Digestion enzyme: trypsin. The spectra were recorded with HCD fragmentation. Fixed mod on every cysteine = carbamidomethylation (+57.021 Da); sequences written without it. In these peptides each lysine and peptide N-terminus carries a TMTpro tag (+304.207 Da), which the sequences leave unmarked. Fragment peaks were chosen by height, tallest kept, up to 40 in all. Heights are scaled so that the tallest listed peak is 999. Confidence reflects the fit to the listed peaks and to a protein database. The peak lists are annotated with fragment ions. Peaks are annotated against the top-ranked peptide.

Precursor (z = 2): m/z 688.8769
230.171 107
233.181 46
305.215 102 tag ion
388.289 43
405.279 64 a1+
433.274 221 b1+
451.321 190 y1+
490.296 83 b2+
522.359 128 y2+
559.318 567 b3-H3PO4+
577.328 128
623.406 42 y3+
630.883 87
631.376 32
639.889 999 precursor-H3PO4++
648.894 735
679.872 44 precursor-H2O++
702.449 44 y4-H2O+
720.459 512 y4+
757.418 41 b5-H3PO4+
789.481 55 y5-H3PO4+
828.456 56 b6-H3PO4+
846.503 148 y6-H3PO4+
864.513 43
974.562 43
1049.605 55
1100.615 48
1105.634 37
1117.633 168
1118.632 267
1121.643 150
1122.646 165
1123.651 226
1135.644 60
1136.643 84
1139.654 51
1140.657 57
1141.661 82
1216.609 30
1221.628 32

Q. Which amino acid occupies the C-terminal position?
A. Lysine (K).

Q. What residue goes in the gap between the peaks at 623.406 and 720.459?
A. The residue matching the gap of 97.053 is proline (P), residue mass 97.053.

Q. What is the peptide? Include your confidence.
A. QGS(+79.97)PTAK 0.99